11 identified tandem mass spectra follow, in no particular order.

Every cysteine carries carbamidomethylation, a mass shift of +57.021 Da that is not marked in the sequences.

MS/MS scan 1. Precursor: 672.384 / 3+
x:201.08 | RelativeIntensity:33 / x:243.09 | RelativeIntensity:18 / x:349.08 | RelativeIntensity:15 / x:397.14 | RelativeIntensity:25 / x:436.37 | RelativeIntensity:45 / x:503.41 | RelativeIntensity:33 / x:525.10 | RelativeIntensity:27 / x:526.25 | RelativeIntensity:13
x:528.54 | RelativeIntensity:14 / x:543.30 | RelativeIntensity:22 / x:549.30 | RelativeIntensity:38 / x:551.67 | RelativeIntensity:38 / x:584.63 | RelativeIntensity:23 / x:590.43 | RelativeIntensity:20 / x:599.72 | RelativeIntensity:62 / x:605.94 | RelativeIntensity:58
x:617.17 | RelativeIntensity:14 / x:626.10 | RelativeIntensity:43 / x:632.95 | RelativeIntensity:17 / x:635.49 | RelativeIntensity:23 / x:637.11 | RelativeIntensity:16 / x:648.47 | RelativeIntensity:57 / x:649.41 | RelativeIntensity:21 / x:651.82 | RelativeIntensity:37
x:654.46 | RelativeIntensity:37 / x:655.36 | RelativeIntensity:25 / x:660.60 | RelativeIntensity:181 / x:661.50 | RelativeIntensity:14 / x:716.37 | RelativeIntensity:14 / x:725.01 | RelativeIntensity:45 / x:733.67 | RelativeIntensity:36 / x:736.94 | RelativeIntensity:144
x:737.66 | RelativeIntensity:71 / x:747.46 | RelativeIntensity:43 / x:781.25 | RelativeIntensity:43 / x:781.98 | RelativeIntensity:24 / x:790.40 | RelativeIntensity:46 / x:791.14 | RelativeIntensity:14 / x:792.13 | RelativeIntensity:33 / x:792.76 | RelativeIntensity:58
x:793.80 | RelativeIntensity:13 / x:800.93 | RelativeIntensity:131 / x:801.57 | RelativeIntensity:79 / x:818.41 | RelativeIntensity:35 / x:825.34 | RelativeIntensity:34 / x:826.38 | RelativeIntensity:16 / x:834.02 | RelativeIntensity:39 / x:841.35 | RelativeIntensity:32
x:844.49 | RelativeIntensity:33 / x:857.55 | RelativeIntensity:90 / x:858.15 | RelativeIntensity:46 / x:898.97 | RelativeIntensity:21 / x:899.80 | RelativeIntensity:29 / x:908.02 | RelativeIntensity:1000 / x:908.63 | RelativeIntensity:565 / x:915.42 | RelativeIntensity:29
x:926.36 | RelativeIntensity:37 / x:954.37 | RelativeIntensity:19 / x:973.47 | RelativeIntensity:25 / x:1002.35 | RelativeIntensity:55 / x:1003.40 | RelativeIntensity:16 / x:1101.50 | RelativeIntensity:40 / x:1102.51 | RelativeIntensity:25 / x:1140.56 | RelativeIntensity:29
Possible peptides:
- TVTIQPSGVKDAAVVLSTTK (very high)
Mods: none; Chemical formula: C88H155N23O30; Theoretical neutral mass: 2014.1310 Da; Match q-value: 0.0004; Measured neutral mass: 2014.130 Da
Labelled peaks:
201.08: b(2)
436.37: y(4)
543.30: b(5)
549.30: y(5)
648.47: y(6)
649.41: y(6) 13C
736.94: y(15)++
747.46: y(7)
800.93: y(16)++
818.41: y(8)
834.02: b(17)++
857.55: y(17)++
908.02: y(18)++

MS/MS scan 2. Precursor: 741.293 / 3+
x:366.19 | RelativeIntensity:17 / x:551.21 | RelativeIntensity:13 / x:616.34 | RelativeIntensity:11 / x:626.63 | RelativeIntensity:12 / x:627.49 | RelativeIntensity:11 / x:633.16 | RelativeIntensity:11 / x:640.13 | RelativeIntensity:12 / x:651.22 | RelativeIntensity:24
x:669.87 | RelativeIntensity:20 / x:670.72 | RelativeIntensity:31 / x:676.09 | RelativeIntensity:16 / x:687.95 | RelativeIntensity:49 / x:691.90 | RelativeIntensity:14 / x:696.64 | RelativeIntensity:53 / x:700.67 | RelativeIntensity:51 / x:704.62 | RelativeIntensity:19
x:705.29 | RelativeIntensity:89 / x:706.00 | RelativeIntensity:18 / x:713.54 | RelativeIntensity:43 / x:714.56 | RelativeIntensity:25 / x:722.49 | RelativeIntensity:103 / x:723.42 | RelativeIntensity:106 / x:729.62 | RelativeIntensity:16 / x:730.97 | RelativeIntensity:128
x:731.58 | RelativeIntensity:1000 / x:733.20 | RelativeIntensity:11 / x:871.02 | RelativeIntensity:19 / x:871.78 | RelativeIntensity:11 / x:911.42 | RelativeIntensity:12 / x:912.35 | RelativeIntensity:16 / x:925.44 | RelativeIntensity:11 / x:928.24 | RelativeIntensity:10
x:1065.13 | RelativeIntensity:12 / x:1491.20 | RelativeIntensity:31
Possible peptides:
- YCGVCCASCNCVPSGTAGNK (high)
Mods: only the fixed ones; Chemical formula: C85H136N28O32S5; Theoretical neutral mass: 2220.8479 Da; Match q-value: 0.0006; Measured neutral mass: 2220.857 Da
Labelled peaks:
696.64: b(11)++
731.58: y(8)
1491.20: b(12)

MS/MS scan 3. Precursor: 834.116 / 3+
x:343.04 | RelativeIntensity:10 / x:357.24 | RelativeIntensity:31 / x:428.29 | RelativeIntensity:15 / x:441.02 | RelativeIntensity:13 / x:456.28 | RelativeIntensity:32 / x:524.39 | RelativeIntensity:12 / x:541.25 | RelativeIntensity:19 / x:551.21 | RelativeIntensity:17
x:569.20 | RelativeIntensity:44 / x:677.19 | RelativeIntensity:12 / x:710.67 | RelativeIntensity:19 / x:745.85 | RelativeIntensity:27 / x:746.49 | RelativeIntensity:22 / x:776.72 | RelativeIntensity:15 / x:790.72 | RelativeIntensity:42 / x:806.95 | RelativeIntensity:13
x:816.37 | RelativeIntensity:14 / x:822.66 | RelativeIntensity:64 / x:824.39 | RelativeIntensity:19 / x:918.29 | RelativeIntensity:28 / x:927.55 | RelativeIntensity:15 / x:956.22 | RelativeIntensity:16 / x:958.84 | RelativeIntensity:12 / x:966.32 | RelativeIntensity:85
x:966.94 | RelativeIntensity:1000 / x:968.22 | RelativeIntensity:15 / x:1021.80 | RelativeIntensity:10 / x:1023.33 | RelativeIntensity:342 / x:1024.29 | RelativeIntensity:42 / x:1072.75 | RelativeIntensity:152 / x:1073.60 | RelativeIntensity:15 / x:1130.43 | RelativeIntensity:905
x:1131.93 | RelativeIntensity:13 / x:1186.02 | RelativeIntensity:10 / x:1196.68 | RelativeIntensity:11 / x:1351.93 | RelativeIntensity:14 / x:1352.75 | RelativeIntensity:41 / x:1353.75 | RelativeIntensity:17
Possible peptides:
- LQDVLPGIINQLGPDNMEHLKR (high)
Mods: none; Chemical formula: C109H182N32O33S; Theoretical neutral mass: 2499.3268 Da; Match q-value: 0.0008; Measured neutral mass: 2499.326 Da
Labelled peaks:
357.24: b(3)
456.28: b(4)
569.20: b(5)
918.29: y(16)++
966.94: y(17)++
1023.33: y(18)++
1072.75: y(19)++
1130.43: y(20)++

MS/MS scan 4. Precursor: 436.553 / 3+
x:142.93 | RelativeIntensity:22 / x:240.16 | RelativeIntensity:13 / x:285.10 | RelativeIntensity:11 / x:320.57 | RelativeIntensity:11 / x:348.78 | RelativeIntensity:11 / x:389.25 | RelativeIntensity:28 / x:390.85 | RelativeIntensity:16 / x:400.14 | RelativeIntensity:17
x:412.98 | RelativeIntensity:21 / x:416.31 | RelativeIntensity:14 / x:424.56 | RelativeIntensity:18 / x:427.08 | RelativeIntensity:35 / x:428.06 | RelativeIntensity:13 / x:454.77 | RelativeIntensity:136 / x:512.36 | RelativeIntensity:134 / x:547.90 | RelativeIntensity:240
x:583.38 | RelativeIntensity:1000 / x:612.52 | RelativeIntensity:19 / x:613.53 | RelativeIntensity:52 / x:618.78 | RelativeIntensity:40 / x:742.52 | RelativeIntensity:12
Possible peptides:
- AAAADPDDLHRR (very high)
Mods: none; Chemical formula: C53H86N20O19; Theoretical neutral mass: 1306.6378 Da; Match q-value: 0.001; Measured neutral mass: 1306.637 Da
Labelled peaks:
142.93: b(2)
389.25: y(10)+++
412.98: y(11)+++
454.77: y(7)++
512.36: y(8)++
547.90: y(9)++
583.38: y(10)++
618.78: y(11)++

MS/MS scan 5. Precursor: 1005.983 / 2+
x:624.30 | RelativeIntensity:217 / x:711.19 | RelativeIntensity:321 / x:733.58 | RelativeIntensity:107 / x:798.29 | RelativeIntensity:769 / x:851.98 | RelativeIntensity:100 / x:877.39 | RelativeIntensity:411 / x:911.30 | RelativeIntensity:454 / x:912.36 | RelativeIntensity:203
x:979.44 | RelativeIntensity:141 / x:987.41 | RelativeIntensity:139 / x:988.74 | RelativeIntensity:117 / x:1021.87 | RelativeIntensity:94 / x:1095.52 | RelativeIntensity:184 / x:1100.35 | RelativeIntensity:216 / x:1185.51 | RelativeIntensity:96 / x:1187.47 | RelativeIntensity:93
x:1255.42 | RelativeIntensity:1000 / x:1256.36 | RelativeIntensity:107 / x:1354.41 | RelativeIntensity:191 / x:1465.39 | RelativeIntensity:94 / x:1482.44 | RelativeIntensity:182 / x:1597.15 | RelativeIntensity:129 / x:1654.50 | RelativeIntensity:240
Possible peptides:
- WAVGDQVCALLSSGGYAEK (very high)
Mods: only the fixed ones; Chemical formula: C88H135N23O29S; Theoretical neutral mass: 2009.9517 Da; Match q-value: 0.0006; Measured neutral mass: 2009.951 Da
Labelled peaks:
624.30: y(6)
711.19: y(7)
798.29: y(8)
877.39: y(17)++
911.30: y(9)
912.36: y(9) 13C
987.41: b(9)
1095.52: y(11)
1100.35: b(10)
1185.51: a(11)
1255.42: y(12)
1256.36: y(12) 13C
1354.41: y(13)
1482.44: y(14)
1654.50: y(16)

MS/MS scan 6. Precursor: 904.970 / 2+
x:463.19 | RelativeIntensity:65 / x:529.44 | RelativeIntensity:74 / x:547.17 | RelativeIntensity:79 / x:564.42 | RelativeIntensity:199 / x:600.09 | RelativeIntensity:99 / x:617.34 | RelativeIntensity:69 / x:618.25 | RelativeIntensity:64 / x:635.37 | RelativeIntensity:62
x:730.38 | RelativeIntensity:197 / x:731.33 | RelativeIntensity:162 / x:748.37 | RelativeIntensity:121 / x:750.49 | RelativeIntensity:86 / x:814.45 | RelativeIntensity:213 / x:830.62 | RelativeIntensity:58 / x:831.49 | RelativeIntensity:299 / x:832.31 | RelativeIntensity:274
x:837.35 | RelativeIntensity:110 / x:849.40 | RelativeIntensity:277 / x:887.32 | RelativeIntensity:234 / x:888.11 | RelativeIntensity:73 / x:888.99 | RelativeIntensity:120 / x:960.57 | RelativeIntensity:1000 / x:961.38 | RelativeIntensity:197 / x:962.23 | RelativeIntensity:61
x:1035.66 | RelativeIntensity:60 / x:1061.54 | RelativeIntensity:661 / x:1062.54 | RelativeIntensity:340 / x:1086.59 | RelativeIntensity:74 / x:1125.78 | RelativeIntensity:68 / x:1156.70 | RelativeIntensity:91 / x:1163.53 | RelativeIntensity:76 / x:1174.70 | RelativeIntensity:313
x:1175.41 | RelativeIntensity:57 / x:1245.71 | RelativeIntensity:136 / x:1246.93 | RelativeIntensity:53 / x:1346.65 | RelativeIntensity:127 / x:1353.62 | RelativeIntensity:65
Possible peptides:
- GGANYTALTPLWFLER (high)
Mods: none; Chemical formula: C85H125N21O23; Theoretical neutral mass: 1807.9257 Da; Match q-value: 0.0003; Measured neutral mass: 1807.925 Da
Labelled peaks:
463.19: b(5)
564.42: y(4) or b(6)
617.34: b(7)-H2O
635.37: b(7)
730.38: b(8)-H2O
748.37: b(8)
750.49: y(5)
831.49: b(9)-H2O
849.40: b(9)
960.57: y(7)
961.38: y(7) 13C
1061.54: y(8)
1062.54: y(8) 13C
1156.70: y(9)-H2O
1174.70: y(9)
1245.71: y(10) or b(12)
1346.65: y(11)

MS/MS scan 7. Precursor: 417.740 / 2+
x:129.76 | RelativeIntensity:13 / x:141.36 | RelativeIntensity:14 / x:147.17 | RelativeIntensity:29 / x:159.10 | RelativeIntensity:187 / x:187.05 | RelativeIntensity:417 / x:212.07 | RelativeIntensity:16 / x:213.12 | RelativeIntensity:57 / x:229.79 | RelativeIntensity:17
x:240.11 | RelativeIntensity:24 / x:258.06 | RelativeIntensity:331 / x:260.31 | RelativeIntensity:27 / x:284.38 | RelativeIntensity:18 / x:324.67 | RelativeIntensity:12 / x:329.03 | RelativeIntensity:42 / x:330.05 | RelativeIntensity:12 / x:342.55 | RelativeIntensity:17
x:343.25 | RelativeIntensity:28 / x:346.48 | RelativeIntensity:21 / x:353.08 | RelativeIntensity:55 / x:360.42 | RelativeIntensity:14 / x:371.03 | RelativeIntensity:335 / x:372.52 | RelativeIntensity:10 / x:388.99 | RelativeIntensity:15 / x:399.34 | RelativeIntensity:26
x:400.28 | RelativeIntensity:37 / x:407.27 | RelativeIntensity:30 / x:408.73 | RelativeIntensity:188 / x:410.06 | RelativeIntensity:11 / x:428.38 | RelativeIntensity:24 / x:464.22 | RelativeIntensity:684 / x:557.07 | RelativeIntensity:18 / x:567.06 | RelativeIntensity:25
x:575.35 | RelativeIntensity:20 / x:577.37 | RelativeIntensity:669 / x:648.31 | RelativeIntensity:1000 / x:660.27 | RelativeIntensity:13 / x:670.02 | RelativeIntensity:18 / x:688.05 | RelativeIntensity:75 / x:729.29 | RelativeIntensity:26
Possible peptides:
- DAALGFLK (very high)
Mods: none; Chemical formula: C39H63N9O11; Theoretical neutral mass: 833.4647 Da; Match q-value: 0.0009; Measured neutral mass: 833.465 Da
Labelled peaks:
147.17: y(1)
159.10: a(2)
187.05: b(2)
240.11: b(3)-H2O
258.06: b(3)
260.31: y(2)
343.25: a(4)
353.08: b(4)-H2O
371.03: b(4)
400.28: a(5)
407.27: y(3)
408.73: precursor-H2O++
428.38: b(5)
464.22: y(4)
575.35: b(6)
577.37: y(5)
648.31: y(6)

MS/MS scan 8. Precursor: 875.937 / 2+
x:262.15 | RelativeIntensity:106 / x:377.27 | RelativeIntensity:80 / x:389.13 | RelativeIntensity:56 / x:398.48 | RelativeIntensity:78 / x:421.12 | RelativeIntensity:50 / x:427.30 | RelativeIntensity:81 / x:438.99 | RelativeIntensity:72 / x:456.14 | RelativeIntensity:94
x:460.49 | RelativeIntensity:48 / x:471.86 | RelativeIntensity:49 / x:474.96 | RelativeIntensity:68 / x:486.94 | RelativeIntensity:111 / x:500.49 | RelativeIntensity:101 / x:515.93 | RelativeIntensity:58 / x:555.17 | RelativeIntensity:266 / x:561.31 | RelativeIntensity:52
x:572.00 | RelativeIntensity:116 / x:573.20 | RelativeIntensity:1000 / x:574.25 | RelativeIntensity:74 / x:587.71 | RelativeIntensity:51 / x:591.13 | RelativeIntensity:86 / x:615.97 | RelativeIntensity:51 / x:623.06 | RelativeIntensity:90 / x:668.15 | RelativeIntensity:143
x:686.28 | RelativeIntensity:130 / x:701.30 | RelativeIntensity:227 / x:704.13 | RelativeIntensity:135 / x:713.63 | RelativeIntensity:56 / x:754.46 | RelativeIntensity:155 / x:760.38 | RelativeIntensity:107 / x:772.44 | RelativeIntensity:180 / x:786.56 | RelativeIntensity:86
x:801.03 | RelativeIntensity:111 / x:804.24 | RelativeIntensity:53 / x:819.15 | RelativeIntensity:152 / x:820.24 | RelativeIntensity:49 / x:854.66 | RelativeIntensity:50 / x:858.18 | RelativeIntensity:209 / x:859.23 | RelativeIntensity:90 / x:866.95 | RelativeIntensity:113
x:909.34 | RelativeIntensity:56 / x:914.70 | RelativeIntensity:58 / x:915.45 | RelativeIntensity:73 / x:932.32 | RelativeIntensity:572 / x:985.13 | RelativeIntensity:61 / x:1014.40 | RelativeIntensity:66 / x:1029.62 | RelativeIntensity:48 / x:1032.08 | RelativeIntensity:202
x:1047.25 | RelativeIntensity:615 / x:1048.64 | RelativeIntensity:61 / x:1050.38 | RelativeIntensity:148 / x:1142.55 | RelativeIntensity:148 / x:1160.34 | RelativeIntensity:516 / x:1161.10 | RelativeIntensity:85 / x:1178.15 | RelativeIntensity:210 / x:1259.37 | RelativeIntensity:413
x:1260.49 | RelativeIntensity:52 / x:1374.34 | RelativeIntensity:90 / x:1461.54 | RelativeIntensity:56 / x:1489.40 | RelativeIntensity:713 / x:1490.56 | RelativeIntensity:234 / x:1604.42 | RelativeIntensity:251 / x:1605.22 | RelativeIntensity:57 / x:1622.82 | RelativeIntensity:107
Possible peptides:
- GSVTFVIDCAKPVDDK (very high)
Mods: only the fixed ones; Chemical formula: C76H123N19O26S; Theoretical neutral mass: 1749.8607 Da; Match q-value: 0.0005; Measured neutral mass: 1749.859 Da
Labelled peaks:
262.15: y(2)
474.96: b(5)-NH3
555.17: y(5)-H2O
573.20: y(5)
574.25: y(5) 13C
591.13: b(6)
686.28: b(7)-H2O
701.30: y(6)
704.13: b(7)
754.46: y(13)++
772.44: y(7)
801.03: b(8)-H2O
819.15: b(8)
820.24: b(8) 13C
866.95: precursor-H2O++
932.32: y(8)
1032.08: b(10)-H2O
1047.25: y(9)
1050.38: b(10)
1160.34: y(10)
1178.15: b(11)
1259.37: y(11)
1260.49: y(11) 13C
1374.34: b(13)
1461.54: a(14)
1489.40: b(14)
1490.56: b(14) 13C
1604.42: b(15)

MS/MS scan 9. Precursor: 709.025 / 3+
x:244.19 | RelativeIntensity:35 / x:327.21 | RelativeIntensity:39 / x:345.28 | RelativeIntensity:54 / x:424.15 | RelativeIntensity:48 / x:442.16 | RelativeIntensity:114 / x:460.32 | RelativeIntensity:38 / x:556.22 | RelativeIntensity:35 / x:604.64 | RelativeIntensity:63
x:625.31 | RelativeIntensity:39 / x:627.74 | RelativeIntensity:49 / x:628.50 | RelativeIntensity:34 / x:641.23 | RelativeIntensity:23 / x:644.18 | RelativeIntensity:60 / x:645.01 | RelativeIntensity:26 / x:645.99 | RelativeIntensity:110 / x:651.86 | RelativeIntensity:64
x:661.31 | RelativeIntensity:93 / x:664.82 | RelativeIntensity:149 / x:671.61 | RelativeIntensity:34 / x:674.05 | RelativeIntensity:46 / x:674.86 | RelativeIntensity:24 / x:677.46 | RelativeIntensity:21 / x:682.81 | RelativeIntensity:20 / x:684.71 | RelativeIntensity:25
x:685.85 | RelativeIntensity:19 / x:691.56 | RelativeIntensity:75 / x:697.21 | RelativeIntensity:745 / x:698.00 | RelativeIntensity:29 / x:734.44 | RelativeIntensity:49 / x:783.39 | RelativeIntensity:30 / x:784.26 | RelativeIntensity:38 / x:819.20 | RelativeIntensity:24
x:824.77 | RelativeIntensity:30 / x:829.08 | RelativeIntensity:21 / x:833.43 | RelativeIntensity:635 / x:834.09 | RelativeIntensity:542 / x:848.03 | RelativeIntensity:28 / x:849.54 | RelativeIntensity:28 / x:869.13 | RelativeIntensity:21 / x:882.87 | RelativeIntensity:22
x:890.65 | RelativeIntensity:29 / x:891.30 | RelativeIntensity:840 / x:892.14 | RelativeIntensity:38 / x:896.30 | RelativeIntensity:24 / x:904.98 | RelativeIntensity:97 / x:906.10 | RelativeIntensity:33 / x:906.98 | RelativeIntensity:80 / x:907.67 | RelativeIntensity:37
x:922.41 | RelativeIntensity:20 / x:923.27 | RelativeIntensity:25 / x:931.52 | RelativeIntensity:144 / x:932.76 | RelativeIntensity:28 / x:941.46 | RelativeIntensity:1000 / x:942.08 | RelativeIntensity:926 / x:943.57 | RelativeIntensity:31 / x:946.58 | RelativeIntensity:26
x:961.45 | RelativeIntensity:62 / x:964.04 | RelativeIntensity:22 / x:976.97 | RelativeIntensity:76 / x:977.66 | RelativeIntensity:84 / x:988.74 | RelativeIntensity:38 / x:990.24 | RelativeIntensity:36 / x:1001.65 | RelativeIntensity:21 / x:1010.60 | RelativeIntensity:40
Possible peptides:
- DGATDPTFLYFSHGLKEVK (high)
Mods: none; Chemical formula: C98H145N23O30; Theoretical neutral mass: 2124.0528 Da; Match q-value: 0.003; Measured neutral mass: 2124.053 Da
Labelled peaks:
244.19: b(3)
345.28: b(4)
442.16: b(5)-H2O
661.31: y(11)++
664.82: y(18)-H2O+++
734.44: y(12)++
833.43: y(14)++
891.30: y(15)++
931.52: b(17)-H2O++
941.46: y(16)++
976.97: y(17)++

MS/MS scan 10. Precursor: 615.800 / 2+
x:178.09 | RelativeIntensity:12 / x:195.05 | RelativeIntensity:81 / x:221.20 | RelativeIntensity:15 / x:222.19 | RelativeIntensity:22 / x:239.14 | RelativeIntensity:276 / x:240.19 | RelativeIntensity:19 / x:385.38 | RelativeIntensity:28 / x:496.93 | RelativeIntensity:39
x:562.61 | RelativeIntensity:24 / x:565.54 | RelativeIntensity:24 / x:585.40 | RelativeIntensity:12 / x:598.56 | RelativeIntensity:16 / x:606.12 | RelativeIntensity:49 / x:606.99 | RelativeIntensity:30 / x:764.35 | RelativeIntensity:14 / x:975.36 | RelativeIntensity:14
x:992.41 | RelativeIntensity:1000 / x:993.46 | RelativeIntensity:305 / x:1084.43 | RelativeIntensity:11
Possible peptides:
- THPMNFLNEK (high)
Mods: none; Chemical formula: C54H83N15O16S; Theoretical neutral mass: 1229.5863 Da; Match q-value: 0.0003; Measured neutral mass: 1229.585 Da
Labelled peaks:
222.19: b(2)-NH3
239.14: b(2)
496.93: y(8)++
565.54: y(9)++
992.41: y(8)
993.46: y(8) 13C
1084.43: b(9)

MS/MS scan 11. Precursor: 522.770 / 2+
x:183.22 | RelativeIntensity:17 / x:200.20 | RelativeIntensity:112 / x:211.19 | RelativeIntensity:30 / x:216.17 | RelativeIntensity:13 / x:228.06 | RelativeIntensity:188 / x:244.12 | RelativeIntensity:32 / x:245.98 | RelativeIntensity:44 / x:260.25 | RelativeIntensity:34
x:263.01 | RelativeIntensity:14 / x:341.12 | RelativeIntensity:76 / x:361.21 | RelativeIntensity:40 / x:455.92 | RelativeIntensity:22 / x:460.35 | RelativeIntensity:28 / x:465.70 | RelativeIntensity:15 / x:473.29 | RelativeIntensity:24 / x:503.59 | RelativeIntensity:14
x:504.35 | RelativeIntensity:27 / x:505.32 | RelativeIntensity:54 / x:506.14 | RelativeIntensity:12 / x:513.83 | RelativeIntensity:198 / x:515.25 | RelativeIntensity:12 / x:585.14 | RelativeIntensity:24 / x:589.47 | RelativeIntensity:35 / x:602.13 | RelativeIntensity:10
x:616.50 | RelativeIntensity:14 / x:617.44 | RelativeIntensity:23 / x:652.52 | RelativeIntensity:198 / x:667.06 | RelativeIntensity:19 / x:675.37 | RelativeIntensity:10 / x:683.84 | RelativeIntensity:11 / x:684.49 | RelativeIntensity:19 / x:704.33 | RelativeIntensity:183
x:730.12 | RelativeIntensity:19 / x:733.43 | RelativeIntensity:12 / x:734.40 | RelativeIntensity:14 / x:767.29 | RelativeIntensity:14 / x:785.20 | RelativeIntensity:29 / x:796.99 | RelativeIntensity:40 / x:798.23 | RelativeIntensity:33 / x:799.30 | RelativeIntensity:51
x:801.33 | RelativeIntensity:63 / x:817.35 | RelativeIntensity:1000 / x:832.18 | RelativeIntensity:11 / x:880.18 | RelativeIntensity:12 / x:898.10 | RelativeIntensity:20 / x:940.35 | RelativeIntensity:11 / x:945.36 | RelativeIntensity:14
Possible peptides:
- NILDEVDAR (very high)
Mods: none; Chemical formula: C43H73N13O17; Theoretical neutral mass: 1043.5247 Da; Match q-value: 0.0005; Measured neutral mass: 1043.525 Da
Labelled peaks:
200.20: a(2)
211.19: b(2)-NH3
228.06: b(2)
245.98: y(2)
341.12: b(3)
361.21: y(3)
460.35: y(4)
513.83: precursor-H2O++
585.14: b(5)
704.33: y(6)
817.35: y(7)

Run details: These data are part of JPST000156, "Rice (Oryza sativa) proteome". Source species: Oryza sativa. Shotgun proteogenomics of undifferentiated cultured rice cells to build a proteome database that maps peptides to the rice genome and finds novel gene features. Tryptic digests were analysed unfractionated or after strong cation exchange or isoelectric focusing fractionation. Digestion enzyme: trypsin. MS used: LTQ Orbitrap. Fragments were measured at unit resolution, so match them within 0.5 m/z.